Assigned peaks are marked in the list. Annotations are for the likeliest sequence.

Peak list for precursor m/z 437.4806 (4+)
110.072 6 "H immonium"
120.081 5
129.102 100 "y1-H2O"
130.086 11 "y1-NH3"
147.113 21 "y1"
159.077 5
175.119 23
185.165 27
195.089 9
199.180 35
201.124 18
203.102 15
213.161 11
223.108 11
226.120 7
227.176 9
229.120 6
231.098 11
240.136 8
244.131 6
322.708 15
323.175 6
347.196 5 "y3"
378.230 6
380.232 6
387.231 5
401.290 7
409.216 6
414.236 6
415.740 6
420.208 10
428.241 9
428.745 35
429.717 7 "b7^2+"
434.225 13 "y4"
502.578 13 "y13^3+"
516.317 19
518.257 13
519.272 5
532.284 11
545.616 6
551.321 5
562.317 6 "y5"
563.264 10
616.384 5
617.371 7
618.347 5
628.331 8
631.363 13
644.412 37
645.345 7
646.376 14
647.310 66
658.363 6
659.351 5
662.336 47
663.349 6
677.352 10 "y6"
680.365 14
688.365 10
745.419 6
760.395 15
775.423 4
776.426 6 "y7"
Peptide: LKSYDHNLVDKSAEK
Confidence in the match: 90%
Formula: C76H123N21O26; Theoretical neutral mass: 1745.8948 Da; Precursor mass error: -0.9 ppm; Matched intensity: 23%; Cleavages seen: 8 of 14; Species: Cellulophaga lytica; Order not shown by the fragments: L1-K2, S3-N7, A13-E14

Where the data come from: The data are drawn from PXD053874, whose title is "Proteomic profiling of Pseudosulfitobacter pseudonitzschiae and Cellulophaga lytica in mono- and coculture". Species in the dataset: Cellulophaga lytica and Pseudosulfitobacter pseudonitzschiae. Experimental condition: material: cells from agar colonies; medium: RMAR agar (1.2% agar). Enzymatic digestion was performed using trypsin. Instrument used: Orbitrap Exploris 480. Fragmentation used: HCD.